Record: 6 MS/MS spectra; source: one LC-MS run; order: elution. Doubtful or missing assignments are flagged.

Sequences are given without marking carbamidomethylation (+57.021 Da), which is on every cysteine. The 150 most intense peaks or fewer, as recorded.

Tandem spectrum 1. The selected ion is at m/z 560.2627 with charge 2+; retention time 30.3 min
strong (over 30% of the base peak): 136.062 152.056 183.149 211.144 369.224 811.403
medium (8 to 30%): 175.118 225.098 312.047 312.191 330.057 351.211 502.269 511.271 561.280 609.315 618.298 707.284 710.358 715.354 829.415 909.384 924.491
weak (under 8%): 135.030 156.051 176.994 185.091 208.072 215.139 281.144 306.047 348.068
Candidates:
- PITTGNS[Phospho]PPR [high]
Precursor error: -1.2 ppm | Observed mass: 1118.511 Da
Labelled peaks: 175.118 y1, 369.224 y3, 707.284 y6, 909.384 y8, 211.144 b2, 312.191 b3, 351.211 y3-H2O, 609.315 y6-H3PO4, 710.358 y7-H3PO4, 811.403 y8-H3PO4, 924.491 y9-H3PO4, 183.149 a2, 511.271 precursor-H3PO4++, 215.139 internal-IT

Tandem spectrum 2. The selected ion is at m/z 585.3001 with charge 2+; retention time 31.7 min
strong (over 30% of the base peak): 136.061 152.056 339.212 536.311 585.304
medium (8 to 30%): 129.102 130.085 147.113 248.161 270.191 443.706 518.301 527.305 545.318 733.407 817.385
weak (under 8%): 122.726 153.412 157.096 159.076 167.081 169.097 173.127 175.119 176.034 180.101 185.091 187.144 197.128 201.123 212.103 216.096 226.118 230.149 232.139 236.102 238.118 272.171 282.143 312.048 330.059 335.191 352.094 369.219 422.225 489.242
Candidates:
- RLS[Phospho]PTLSSTK [high]
Precursor error: +0.3 ppm | Observed mass: 1168.586 Da
Labelled peaks: 147.113 y1, 248.161 y2, 335.191 y3, 422.225 y4, 733.407 y7, 270.191 b2, 129.102 y1-H2O, 130.085 y1-NH3, 230.149 y2-H2O, 339.212 b3-H3PO4, 817.385 b7-H2O, 369.219 b7-H3PO4++, 536.311 precursor-H3PO4++, 173.127 internal-LS-CO, 201.123 internal-LS

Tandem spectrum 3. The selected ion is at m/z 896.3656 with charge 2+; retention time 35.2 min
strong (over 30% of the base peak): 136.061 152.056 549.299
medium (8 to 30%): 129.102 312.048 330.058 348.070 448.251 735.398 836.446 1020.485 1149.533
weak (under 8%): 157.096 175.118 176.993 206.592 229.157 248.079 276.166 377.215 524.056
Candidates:
- GVDDGTES[Phospho]DTSVTATTR [high]
Precursor error: -2.3 ppm | Observed mass: 1790.717 Da
Labelled peaks: 175.118 y1, 276.166 y2, 377.215 y3, 448.251 y4, 549.299 y5, 735.398 y7, 836.446 y8, 157.096 b2, 1020.485 y10-H3PO4, 1149.533 y11-H3PO4, 129.102 a2

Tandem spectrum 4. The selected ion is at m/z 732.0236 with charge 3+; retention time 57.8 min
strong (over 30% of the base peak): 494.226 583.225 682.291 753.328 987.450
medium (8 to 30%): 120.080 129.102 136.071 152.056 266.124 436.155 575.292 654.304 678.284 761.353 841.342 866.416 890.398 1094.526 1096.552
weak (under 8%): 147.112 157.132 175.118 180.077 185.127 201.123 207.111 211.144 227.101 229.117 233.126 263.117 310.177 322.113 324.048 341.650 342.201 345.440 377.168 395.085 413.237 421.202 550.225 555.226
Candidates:
- SHN[Ammonia-loss]NFVAILDLPEGEHQYK [low]
- SHNN[Ammonia-loss]FVAILDLPEGEHQYK [very low]
Observed mass: 2193.049 Da
Labelled peaks for the first candidate: 147.112 y1, 310.177 y2, 575.292 y4, 761.353 y6, 890.398 y7, 987.450 y8, 494.226 y8++, 322.113 b3, 436.155 b4, 583.225 b5, 682.291 b6, 341.650 b6++, 753.328 b7, 377.168 b7++, 866.416 b8, 1094.526 b10, 129.102 y1-H2O, 421.202 y3-NH3, 555.226 a5, 157.132 internal-AI-CO, 185.127 internal-AI, 201.123 internal-LD-CO, 211.144 internal-LP, 227.101 internal-PE, 229.117 internal-LD, 266.124 internal-HQ, 342.201 internal-ILD, 413.237 internal-AILD, 550.225 internal-PEGEH, 678.284 internal-PEGEHQ, 120.080 Imm-F

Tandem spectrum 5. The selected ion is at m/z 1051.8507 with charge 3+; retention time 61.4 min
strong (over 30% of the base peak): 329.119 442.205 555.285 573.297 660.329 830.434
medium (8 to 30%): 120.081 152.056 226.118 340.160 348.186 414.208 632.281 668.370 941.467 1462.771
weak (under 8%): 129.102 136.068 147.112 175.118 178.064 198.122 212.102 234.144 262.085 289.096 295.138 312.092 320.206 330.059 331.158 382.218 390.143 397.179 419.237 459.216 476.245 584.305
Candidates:
- [Carbamyl]-GNNILIVAHASSLEACTCQLQGLSPQNSK [very low]
Observed mass: 3152.530 Da
Labelled peaks: 147.112 y1, 234.144 y2, 348.186 y3, 476.245 y4, 573.297 y5, 660.329 y6, 830.434 y8, 329.119 b3, 442.205 b4, 555.285 b5, 668.370 b6, 1462.771 b14, 129.102 y1-H2O, 331.158 y3-NH3, 459.216 y4-NH3, 941.467 y9-NH3, 312.092 b3-NH3, 414.208 a4, 198.122 internal-PQ-CO, 226.118 internal-PQ, 262.085 internal-CT, 289.096 internal-CQ, 340.160 internal-PQN, 390.143 internal-TCQ

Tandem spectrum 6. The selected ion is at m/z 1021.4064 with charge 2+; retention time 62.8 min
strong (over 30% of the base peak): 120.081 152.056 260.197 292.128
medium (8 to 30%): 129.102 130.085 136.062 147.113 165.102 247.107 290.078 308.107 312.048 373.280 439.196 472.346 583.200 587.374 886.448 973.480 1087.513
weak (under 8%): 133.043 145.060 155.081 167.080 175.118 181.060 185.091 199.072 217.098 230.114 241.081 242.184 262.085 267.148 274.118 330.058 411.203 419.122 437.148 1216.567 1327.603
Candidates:
- SGFFCEENSS[Phospho]DDDVILK [fairly high]
- SGFFCEENS[Phospho]SDDDVILK [very low]
Precursor error: -2.0 ppm | Observed mass: 2040.798 Da
Labelled peaks for the first candidate: 147.113 y1, 260.197 y2, 373.280 y3, 472.346 y4, 587.374 y5, 145.060 b2, 292.128 b3, 439.196 b4, 129.102 y1-H2O, 130.085 y1-NH3, 242.184 y2-H2O, 886.448 y8-H3PO4, 973.480 y9-H3PO4, 1087.513 y10-H3PO4, 1216.567 y11-H3PO4, 274.118 b3-H2O, 411.203 a4, 262.085 internal-CE-CO, 290.078 internal-CE, 308.107 internal-FC, 419.122 internal-CEE, 437.148 internal-FCE, 120.081 Imm-F, 133.043 Imm-C(cam)

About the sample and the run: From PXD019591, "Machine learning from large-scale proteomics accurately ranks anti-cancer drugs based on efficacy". Taxon: Homo sapiens. Sample details: material: cancer cell line. Digest: trypsin. Source instrument: Q Exactive Plus.